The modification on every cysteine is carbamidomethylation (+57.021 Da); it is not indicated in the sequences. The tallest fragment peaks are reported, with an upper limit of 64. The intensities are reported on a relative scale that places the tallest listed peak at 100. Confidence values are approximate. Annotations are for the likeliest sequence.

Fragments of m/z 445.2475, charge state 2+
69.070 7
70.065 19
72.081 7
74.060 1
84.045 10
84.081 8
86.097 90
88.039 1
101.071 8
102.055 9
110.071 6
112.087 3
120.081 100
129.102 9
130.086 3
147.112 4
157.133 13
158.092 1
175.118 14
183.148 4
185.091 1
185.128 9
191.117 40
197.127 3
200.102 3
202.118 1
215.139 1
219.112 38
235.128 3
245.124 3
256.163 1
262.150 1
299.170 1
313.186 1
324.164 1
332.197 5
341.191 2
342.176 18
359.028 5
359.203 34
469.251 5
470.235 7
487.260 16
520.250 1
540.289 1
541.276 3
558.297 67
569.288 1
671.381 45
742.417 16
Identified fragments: 70.065 immonium P | 84.045 immonium Q-NH3 | 86.097 immonium L/I | 101.071 immonium Q | 112.087 immonium R-NH3 | 120.081 immonium F | 157.133 internal AI-CO | 158.092 y1-NH3 | 175.118 y1 | 185.091 internal PS | 185.128 internal AI | 191.117 a2 | 200.102 internal AQ | 219.112 b2 | 235.128 y4-H2O^2 | 245.124 y2-NH3 | 256.163 internal AIA | 262.150 y2 | 313.186 internal IAQ | 332.197 b3 | 341.191 y3-H2O | 342.176 y3-NH3 | 359.203 y3 | 469.251 y4-H2O | 470.235 y4-NH3 | 487.260 y4 | 540.289 y5-H2O | 541.276 y5-NH3 | 558.297 y5 | 671.381 y6 | 742.417 y7
Peptide call: FAIAQPSR, very high
Chemical formula: C40H64N12O11
Calculated monoisotopic mass: 888.4818 Da
Bonds covered: 7 of 7
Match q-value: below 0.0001
Precursor neutral mass: 888.480 Da
Stretches of unproven order: none

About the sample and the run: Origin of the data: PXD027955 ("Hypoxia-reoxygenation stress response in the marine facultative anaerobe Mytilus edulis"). The sample derives from Mytilus edulis. Cleaved with trypsin. MS/MS acquired on Q Exactive.